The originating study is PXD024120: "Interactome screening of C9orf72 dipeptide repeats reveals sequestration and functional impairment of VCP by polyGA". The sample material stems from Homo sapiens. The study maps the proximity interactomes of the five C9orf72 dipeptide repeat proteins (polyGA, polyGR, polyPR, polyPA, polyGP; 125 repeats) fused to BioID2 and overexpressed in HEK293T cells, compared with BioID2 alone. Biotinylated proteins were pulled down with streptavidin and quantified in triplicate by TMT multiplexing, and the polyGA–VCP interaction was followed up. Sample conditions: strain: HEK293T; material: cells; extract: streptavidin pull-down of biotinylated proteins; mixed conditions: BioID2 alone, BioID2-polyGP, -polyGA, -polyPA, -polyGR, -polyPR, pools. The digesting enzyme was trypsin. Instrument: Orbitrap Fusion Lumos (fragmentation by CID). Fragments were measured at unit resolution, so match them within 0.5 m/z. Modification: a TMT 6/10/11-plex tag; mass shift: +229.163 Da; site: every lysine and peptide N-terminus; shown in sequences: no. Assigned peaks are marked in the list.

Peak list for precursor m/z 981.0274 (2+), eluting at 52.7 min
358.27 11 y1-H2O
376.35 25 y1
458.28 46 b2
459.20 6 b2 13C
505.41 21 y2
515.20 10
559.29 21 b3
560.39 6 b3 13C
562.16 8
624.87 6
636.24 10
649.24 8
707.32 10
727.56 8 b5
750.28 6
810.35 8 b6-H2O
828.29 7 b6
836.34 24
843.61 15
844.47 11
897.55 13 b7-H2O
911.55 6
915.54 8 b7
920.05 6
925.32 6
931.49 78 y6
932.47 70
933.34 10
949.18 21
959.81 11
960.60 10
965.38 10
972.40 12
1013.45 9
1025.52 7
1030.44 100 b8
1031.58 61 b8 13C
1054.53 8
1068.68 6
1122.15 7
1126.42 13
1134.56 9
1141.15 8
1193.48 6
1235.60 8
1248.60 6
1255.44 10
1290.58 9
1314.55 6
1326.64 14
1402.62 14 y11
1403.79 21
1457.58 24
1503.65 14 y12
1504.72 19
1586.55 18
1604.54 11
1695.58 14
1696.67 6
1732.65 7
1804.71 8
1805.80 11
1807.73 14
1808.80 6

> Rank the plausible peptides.
1. LDTPATSDPLSEEK - 0.99

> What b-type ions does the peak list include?
b2, b3, b5, b6, b7 and b8.

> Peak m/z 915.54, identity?
For m/z 915.54, the assignment is b7: the first 7 residues (LDTPATS), charge 1+.

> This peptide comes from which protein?
E3 ubiquitin-protein ligase RNF10 (RNF10, Q8N5U6), residues 776 to 789.

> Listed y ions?
y1, y2, y6, y11 and y12.